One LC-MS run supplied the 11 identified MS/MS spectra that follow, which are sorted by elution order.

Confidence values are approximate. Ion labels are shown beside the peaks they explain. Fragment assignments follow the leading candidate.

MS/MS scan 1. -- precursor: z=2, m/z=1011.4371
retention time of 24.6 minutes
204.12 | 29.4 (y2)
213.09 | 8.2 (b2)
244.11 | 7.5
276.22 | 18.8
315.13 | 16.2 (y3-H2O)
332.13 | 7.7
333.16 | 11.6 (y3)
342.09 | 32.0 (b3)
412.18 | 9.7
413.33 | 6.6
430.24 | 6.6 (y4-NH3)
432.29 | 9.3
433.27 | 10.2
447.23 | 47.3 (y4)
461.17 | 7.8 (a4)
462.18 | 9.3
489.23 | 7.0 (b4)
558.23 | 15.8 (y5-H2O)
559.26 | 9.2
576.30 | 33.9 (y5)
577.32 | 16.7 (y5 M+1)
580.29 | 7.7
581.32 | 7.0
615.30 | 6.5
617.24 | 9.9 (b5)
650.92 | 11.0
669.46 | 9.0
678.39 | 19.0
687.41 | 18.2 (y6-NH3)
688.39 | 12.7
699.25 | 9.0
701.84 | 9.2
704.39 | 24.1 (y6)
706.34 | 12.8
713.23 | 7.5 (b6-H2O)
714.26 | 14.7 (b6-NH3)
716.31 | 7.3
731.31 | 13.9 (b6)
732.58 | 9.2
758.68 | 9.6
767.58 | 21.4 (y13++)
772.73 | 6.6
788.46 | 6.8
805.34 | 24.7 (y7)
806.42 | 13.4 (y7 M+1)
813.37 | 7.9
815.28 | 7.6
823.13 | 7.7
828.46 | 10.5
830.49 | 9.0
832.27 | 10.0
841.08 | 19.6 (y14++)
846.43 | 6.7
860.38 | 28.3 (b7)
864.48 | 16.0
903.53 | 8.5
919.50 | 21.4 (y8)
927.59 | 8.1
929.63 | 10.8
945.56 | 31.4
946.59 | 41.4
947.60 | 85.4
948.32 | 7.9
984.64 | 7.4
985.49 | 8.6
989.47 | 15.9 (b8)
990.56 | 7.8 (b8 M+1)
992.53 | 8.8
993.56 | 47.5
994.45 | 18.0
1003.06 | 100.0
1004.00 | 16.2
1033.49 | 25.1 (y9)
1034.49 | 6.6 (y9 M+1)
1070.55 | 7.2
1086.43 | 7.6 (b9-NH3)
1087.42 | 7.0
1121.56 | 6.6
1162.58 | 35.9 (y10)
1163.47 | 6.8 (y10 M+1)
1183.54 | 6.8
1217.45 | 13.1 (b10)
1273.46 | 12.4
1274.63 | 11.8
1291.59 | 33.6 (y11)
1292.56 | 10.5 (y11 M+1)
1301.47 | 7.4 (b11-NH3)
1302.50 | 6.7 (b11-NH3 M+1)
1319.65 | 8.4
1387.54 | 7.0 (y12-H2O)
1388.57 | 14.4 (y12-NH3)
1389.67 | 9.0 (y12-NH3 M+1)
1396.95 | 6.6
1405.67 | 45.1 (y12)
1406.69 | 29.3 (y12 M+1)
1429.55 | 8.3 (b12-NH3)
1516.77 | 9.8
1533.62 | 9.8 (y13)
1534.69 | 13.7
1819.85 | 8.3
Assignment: (pyro)-QTEFKNEENNTQENEGK
ID confidence: 99%
Next best: nothing close
Cleavages seen: 14 of 16

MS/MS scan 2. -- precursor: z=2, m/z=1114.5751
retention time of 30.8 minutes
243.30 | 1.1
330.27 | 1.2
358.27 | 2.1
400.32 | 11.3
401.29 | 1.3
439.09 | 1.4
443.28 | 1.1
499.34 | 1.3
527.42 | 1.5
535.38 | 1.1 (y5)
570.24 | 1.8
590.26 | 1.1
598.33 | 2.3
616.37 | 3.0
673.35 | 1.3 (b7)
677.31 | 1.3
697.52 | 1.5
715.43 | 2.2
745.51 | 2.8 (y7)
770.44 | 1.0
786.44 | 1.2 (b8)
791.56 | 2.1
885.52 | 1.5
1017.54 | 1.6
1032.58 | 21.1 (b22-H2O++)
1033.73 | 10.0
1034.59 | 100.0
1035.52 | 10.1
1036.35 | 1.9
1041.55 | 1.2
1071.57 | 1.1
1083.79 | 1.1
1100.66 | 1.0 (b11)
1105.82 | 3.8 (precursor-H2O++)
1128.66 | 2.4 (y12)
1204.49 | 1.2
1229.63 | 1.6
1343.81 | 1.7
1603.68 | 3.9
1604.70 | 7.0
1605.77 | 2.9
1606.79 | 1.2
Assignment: KADGSVDIVNTGPAGTPLTTADK
ID confidence: 90%
Next best: nothing close
Cleavages seen: 5 of 22

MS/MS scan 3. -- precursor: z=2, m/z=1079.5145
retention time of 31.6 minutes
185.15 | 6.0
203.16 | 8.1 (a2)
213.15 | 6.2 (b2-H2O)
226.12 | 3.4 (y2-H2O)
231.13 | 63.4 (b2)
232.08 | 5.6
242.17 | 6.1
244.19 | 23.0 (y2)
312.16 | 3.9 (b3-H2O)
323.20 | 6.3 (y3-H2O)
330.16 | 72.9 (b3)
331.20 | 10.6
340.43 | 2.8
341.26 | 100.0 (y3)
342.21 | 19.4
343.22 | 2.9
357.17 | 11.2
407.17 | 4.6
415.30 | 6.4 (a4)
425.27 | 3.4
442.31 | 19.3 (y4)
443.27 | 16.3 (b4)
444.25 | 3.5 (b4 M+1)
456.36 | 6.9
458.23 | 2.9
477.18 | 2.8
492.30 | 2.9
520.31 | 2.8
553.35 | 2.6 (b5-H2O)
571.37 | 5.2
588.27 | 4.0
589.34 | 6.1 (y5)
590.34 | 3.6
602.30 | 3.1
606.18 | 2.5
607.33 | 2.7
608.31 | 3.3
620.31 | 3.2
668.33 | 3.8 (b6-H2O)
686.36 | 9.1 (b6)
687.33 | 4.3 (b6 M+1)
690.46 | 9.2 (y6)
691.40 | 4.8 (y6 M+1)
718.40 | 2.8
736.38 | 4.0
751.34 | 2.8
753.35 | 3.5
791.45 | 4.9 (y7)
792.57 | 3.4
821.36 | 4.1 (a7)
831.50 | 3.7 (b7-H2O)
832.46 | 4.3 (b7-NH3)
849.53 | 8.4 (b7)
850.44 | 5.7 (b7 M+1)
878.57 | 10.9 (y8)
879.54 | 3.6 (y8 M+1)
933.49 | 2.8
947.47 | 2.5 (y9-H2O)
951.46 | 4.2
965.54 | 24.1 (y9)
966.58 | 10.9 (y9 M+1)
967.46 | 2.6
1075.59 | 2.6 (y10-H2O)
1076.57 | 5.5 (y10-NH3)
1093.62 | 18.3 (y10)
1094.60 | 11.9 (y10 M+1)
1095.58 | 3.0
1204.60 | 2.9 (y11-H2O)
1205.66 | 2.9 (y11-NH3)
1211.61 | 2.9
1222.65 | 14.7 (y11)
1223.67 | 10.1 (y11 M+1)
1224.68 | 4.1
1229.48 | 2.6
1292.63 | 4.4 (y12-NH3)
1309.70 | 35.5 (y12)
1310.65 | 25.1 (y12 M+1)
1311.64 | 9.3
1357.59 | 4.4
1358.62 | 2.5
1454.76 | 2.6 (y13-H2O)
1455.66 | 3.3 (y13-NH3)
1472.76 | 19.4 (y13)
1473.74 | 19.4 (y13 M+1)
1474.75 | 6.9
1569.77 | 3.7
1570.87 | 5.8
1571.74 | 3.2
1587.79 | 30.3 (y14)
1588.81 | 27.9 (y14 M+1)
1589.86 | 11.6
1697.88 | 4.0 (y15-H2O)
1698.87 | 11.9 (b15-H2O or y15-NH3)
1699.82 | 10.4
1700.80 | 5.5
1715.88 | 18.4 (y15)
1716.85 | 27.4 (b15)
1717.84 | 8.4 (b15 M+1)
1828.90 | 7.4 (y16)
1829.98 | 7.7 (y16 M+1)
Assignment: TEVIQDYSEQSSTTFTPPK
ID confidence: 99%
Next best: nothing close
Cleavages seen: 16 of 18

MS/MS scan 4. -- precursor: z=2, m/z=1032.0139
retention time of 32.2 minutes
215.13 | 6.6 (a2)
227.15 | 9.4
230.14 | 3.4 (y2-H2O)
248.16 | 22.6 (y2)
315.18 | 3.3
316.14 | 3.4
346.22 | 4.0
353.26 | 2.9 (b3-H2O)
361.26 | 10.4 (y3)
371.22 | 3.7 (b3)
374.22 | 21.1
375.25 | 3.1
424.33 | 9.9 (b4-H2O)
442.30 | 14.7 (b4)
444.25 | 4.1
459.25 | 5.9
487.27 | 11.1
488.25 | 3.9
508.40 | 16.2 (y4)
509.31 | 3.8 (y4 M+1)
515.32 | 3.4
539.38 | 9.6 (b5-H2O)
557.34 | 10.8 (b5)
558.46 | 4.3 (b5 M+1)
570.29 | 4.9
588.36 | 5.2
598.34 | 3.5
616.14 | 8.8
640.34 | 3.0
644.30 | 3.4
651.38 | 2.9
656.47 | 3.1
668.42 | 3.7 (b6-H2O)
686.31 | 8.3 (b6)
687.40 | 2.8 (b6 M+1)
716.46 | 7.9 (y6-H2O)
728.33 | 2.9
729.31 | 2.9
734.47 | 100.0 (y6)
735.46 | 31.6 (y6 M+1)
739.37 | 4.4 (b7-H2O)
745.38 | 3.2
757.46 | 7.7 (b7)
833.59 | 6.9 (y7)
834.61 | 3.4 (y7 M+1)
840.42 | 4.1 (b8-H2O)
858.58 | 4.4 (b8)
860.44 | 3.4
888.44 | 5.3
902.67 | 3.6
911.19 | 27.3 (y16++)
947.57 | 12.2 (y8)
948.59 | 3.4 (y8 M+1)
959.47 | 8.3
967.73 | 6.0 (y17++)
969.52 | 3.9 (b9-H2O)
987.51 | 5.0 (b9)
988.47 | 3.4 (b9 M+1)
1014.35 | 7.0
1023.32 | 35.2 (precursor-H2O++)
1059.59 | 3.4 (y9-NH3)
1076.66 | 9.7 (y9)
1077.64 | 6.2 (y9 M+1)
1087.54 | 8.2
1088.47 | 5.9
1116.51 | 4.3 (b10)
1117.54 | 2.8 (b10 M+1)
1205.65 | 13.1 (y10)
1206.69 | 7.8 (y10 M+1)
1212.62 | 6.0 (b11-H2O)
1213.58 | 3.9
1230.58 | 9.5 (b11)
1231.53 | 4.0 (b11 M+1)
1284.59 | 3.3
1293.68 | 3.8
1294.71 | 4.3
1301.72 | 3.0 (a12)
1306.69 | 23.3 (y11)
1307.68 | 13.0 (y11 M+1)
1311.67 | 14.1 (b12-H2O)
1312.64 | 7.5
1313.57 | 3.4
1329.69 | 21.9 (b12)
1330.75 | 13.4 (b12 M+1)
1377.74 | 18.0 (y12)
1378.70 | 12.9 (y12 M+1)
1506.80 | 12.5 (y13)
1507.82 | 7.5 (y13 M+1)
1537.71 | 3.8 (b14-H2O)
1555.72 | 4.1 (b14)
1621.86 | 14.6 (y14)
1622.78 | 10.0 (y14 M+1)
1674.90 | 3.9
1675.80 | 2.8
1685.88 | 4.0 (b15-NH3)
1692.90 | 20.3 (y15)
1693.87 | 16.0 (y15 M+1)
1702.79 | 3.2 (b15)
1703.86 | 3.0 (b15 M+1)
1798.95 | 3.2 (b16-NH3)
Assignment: ELKADEATEENVPEFITK
ID confidence: 99%
Next best: nothing close
Cleavages seen: 15 of 17

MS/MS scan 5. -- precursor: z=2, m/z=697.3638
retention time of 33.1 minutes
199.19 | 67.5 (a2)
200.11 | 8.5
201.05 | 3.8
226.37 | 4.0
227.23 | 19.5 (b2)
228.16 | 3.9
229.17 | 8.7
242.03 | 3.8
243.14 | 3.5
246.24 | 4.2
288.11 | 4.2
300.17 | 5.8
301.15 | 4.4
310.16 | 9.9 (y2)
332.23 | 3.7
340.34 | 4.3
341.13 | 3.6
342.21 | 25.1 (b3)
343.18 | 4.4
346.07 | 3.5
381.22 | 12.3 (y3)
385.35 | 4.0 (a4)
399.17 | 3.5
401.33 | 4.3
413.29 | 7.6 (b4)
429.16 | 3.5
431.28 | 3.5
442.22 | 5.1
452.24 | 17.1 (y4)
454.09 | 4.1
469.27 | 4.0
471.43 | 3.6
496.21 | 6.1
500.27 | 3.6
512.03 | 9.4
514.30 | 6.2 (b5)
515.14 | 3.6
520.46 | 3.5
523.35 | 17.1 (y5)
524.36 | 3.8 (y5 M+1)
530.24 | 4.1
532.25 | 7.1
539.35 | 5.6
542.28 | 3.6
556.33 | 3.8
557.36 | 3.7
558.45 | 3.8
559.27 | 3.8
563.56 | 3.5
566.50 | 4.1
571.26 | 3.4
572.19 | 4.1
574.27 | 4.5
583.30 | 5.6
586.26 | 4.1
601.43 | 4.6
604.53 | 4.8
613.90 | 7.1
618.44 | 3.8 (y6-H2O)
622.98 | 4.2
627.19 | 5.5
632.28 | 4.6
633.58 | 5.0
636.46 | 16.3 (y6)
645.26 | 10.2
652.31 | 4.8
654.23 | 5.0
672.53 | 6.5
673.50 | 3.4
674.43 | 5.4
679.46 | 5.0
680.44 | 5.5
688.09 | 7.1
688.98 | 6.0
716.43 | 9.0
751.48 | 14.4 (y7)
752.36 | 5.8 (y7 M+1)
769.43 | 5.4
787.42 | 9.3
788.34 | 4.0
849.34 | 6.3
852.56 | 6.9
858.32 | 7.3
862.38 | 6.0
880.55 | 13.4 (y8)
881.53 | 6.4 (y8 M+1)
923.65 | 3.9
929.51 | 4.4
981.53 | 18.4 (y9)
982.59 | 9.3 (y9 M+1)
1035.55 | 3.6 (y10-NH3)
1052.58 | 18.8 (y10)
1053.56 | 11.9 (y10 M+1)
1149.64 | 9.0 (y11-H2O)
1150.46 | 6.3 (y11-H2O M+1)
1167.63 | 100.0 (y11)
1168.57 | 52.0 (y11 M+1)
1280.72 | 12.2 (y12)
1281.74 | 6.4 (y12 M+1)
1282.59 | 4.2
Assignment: IIDATEDLAAAYK
ID confidence: 99%
Next best: nothing close
Cleavages seen: 11 of 12

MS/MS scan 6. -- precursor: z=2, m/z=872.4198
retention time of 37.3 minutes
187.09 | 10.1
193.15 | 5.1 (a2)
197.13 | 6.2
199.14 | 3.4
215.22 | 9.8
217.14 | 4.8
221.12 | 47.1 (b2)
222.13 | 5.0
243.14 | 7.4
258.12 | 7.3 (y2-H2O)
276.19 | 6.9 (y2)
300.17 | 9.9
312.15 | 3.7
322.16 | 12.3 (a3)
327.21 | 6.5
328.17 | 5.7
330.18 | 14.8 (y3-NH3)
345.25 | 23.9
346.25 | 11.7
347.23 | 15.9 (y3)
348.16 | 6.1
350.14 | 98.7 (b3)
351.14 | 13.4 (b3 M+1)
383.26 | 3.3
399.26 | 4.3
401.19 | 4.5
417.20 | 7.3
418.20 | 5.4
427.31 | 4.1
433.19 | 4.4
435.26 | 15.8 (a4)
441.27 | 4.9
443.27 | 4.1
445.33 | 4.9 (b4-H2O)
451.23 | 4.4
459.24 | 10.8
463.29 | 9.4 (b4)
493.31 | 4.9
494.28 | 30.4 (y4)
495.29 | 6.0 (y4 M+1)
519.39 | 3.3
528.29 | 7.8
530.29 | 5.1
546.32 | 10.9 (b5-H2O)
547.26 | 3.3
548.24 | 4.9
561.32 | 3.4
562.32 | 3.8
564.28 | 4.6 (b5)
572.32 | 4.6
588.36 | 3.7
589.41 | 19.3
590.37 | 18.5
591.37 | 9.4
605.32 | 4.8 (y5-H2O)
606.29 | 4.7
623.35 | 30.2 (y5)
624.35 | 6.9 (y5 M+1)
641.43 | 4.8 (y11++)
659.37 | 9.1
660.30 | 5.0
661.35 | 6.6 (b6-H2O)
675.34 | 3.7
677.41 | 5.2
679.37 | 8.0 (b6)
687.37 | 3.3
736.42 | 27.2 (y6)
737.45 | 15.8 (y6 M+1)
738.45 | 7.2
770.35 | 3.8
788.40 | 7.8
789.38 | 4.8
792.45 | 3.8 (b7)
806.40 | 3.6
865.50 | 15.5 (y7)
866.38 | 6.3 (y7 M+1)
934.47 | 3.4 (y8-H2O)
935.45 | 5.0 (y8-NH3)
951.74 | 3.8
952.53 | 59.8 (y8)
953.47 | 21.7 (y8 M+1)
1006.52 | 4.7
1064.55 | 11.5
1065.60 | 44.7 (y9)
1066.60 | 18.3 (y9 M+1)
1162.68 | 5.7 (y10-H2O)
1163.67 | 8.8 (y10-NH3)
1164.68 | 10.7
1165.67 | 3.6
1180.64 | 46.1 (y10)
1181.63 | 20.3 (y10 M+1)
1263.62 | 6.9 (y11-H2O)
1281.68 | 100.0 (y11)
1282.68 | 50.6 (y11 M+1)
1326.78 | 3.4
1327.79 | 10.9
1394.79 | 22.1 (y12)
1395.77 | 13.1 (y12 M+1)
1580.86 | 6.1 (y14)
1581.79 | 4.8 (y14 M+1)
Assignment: YGEITDLSEIEFAEK
ID confidence: 99%
Next best: nothing close
Cleavages seen: 13 of 14

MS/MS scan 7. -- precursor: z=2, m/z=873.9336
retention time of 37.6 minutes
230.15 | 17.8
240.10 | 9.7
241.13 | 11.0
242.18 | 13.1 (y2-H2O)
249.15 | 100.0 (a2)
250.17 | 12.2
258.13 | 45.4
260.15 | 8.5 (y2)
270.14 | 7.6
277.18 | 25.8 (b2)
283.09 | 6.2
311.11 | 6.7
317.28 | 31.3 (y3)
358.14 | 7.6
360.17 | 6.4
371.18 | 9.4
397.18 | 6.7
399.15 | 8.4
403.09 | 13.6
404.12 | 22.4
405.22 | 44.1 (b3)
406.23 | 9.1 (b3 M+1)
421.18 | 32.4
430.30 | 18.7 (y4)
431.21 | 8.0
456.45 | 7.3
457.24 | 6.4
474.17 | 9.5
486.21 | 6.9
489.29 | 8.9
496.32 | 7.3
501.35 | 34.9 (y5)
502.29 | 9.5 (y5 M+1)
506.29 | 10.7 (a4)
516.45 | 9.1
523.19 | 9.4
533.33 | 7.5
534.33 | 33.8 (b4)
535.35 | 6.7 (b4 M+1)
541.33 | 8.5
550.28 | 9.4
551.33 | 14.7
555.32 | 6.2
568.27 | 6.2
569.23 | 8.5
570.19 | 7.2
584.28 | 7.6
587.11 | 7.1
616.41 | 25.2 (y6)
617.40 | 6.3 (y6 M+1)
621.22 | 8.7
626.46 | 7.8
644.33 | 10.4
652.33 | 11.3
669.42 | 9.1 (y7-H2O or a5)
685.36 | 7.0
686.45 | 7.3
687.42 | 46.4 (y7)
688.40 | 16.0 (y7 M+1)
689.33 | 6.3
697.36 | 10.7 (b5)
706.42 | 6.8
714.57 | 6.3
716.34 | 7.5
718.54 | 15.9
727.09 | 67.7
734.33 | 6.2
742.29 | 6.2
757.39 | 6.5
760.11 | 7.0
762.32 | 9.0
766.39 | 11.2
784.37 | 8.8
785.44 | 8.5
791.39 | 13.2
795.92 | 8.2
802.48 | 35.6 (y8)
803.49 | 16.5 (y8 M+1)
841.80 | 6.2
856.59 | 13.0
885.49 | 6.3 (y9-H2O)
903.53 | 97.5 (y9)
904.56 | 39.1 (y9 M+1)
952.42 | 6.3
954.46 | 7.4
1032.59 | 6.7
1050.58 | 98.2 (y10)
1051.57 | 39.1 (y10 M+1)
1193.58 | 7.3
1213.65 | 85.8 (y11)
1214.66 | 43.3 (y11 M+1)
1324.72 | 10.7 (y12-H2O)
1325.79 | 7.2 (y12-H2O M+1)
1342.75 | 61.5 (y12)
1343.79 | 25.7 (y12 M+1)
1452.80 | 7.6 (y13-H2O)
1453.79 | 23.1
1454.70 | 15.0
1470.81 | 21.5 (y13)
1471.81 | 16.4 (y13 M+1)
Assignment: YIQEYFTDADALGIK
ID confidence: 99%
Next best: nothing close
Cleavages seen: 12 of 14

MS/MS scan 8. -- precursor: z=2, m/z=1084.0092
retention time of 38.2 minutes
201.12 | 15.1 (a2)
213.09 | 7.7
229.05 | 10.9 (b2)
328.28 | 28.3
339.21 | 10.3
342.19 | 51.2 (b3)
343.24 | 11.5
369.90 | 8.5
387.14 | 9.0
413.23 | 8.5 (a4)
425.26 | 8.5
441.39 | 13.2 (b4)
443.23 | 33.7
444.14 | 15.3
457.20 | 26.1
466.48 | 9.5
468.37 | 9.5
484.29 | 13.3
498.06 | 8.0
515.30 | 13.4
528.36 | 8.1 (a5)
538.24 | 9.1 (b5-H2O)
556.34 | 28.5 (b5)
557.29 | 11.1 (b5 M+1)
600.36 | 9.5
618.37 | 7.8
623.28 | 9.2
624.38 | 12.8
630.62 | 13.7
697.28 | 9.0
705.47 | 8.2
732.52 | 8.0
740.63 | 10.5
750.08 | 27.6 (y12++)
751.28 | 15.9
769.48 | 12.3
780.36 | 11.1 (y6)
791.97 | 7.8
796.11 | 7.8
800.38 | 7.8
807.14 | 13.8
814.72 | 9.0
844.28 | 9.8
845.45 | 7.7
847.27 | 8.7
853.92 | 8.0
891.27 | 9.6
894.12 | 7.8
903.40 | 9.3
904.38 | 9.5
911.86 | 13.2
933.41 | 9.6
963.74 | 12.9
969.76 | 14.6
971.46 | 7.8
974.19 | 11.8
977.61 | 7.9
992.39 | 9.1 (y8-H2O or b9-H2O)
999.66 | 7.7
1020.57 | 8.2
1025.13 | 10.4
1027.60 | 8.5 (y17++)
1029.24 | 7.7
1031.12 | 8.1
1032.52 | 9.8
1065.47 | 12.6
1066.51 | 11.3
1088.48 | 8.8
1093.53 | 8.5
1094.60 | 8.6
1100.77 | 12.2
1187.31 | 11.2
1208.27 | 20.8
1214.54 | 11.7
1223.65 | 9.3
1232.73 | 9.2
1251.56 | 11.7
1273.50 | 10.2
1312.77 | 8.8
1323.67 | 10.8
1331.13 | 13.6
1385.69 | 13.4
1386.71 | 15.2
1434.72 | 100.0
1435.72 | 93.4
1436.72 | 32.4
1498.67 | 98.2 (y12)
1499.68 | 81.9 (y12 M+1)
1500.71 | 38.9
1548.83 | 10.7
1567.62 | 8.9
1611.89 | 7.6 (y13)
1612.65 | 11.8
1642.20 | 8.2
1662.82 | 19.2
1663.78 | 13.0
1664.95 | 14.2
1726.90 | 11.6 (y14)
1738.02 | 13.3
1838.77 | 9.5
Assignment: IDIVDIPEDM(ox)TELAEEYR
ID confidence: 90%
Next best: nothing close
Cleavages seen: 7 of 17

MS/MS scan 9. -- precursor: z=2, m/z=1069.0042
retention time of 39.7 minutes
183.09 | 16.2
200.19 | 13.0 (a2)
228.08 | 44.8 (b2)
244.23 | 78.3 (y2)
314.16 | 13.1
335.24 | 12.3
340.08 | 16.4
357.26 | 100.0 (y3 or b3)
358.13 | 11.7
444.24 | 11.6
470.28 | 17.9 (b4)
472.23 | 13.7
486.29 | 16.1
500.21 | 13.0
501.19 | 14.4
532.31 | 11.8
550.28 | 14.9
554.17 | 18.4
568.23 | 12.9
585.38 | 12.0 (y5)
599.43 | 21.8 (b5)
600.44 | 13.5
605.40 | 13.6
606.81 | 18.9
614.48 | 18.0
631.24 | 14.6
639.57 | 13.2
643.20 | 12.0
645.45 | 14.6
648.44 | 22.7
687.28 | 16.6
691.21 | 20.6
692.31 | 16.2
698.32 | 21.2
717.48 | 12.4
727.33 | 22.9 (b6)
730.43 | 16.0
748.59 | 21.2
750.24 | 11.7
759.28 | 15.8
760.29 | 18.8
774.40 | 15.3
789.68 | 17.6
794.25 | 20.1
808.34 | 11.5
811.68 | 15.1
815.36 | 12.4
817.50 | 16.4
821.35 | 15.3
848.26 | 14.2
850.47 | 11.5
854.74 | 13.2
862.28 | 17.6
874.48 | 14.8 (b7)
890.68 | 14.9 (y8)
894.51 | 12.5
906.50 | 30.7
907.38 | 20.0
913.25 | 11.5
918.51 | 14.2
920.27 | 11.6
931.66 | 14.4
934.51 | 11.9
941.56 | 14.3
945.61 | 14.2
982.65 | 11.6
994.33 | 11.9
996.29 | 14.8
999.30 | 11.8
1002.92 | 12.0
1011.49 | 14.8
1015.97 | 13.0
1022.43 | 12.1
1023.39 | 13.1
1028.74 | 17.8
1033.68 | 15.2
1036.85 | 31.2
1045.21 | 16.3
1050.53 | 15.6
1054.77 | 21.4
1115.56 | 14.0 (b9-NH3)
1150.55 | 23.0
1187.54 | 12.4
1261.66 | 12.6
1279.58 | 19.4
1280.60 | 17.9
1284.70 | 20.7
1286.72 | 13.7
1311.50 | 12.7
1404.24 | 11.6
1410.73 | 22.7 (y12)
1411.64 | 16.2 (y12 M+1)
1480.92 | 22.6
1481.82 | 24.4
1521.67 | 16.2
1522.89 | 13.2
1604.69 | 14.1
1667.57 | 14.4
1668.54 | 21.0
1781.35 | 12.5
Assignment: LNELEQM(ox)EEDGTFDLLPK
ID confidence: 90%
Next best: LNELEQMEEDGTFDLLP(ox)K (prob. 5%)
Cleavages seen: 8 of 17

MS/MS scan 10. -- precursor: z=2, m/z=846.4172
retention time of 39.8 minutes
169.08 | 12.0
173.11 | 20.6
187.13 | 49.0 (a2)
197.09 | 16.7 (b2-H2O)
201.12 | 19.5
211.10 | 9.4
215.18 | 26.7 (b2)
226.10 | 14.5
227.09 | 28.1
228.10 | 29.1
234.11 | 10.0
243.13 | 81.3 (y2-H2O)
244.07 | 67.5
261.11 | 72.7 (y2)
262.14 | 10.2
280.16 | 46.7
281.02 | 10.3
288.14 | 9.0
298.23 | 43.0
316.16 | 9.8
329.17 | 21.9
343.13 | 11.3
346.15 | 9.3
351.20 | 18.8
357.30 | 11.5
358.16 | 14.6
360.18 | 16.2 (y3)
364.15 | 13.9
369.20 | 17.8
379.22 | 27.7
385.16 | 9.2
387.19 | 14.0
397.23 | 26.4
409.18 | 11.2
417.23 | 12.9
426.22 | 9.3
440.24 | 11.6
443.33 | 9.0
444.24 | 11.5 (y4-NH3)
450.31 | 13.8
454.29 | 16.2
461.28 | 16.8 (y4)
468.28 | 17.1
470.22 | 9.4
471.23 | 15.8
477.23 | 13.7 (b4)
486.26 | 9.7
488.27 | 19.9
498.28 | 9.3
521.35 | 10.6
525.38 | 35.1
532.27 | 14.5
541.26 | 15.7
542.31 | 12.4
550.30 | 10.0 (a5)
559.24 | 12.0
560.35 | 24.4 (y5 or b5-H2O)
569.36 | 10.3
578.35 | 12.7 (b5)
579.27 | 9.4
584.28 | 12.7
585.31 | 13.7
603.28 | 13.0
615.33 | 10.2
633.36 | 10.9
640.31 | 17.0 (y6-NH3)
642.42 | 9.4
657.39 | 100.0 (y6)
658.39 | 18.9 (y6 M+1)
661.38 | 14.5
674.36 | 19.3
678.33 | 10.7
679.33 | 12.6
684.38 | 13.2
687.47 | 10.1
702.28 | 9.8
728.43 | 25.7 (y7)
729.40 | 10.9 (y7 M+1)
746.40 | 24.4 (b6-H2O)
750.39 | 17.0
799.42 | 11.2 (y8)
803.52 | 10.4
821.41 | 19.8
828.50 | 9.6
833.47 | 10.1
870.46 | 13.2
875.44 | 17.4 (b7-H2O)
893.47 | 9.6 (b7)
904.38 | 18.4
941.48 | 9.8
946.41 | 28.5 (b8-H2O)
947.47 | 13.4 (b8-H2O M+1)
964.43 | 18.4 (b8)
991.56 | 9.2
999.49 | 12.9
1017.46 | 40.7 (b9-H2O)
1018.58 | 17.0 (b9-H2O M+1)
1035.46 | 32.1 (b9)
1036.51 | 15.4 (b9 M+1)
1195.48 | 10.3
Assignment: TIFDTWEAAPVTVQN
ID confidence: 99%
Next best: nothing close
Cleavages seen: 9 of 14

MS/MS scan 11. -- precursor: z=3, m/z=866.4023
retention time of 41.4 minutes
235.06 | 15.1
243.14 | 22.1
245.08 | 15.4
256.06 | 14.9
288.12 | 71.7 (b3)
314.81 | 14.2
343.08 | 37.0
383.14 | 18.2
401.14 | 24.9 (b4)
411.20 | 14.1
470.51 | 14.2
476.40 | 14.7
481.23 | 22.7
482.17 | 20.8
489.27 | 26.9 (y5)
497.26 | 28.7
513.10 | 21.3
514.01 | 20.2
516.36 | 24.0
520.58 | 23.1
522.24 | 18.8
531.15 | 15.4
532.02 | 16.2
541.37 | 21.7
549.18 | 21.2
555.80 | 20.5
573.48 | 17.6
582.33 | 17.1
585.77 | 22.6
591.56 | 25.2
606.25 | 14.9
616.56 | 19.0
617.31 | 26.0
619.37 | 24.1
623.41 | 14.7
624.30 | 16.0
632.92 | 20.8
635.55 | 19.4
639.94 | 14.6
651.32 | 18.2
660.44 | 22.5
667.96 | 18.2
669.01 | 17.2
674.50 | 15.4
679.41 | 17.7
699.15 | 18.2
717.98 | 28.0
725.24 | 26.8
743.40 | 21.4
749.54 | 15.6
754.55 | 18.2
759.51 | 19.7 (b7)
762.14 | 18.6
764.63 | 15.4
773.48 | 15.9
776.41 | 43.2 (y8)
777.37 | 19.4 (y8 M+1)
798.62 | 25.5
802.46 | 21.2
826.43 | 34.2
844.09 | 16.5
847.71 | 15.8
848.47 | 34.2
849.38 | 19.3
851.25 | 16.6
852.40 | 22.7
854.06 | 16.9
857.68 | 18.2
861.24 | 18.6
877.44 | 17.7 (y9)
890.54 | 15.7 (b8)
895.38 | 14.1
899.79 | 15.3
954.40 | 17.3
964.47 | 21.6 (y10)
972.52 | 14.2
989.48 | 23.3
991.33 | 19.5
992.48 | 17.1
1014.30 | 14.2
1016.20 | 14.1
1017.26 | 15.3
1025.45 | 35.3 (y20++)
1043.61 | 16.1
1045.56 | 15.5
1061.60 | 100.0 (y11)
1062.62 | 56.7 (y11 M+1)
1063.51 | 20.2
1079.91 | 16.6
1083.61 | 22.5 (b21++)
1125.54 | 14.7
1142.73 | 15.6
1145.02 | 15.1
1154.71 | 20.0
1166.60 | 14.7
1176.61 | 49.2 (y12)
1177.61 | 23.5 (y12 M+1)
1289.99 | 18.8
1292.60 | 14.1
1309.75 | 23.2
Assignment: GVMIFPNMMGETLDPSTGDDGLTAK
ID confidence: 99%
Next best: nothing close
Cleavages seen: 12 of 24

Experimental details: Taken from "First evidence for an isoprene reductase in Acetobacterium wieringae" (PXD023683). Sample conditions: organism: enrichment culture (Acetobacterium wieringae and Comamonas sp.); material: cells; medium: H2/bicarbonate minimal medium; treatment: no isoprene; time: 10 days. Proteins were subjected to digestion with trypsin. Instrument used: Orbitrap Fusion Lumos. Fragmentation used: HCD. Low-resolution MS/MS; allow 0.5 m/z on fragment masses.